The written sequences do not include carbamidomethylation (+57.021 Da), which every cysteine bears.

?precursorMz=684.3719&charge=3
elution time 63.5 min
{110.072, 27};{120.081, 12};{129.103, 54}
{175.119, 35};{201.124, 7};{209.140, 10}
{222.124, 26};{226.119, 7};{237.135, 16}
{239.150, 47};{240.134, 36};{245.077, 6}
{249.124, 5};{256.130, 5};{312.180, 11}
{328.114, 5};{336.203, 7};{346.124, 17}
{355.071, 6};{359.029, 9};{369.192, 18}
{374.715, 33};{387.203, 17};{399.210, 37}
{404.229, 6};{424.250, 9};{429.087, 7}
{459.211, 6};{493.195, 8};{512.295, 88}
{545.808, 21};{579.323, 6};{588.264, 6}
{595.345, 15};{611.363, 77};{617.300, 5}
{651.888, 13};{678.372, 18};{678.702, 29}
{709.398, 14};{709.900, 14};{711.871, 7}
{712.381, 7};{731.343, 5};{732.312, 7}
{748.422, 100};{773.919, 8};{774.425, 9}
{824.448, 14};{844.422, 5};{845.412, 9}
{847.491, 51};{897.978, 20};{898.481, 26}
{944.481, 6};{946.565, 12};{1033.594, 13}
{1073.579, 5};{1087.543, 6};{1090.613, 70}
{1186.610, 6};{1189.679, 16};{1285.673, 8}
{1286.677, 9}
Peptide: QKFTEDLVGSVVHVLSHR (prob. 99%)
Chemical formula: C91H147N27O27
Mass error: -1.0 ppm
Matched intensity: 87%
From protein: MTOR-associated protein MEAK7 (MEAK7, Q6P9B6)
Position in protein: 127-144
Protein's organism: Homo sapiens
Residues the ladder does not order: Q1-K2
Assignments:
imm. H	110.072
b2-H2O++	120.081
y1	175.119
int. LS	201.124
int. VH-CO	209.140
int. VH	237.135
b2-H2O	239.150
b2-NH3	240.134
int. ED	245.077
int. FT	249.124
y2	312.180
int. TED-H2O	328.114
int. VVH	336.203
int. TED	346.124
y6++	374.715
b3-NH3	387.203
y3	399.210
b3	404.229
y7++	424.250
int. TEDL	459.211
int. FTED	493.195
y4	512.295
y10++	545.808
y11++	595.345
y5	611.363
b5-NH3	617.300
y12++	651.888
p-H2O+++	678.372
p-NH3+++	678.702
y13++	709.398
y13++ iso1	709.900
b13-H2O++	711.871
b6-H2O	731.343
y6	748.422
y14++	773.919
y14++ iso1	774.425
y15++	824.448
b7-H2O	844.422
b7-NH3	845.412
y7	847.491
y16++	897.978
y16++ iso1	898.481
b8-NH3	944.481
y8	946.565
y9	1033.594
y10-NH3	1073.579
b10-H2O	1087.543
y10	1090.613
b11-H2O	1186.610
y11	1189.679
b12-H2O	1285.673
b12-NH3	1286.677

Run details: The sample comes from Homo sapiens. Which fragmentation method? HCD.